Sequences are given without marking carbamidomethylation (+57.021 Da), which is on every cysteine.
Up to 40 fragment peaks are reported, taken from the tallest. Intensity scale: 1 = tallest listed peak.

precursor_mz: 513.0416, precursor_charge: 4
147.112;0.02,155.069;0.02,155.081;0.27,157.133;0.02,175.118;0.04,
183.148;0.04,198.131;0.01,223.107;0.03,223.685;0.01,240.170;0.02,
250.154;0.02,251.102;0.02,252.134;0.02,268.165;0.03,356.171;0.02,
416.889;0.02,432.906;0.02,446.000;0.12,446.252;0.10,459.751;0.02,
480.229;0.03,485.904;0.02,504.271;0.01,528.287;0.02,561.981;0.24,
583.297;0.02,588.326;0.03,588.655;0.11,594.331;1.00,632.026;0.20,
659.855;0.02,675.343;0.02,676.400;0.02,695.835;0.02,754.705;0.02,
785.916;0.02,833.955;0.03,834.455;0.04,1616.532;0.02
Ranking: unassigned
Precursor neutral mass: 2048.137 Da

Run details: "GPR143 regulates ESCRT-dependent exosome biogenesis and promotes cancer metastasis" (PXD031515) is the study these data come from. This sample is of Homo sapiens origin. The experiment used Q Exactive as its mass spectrometer.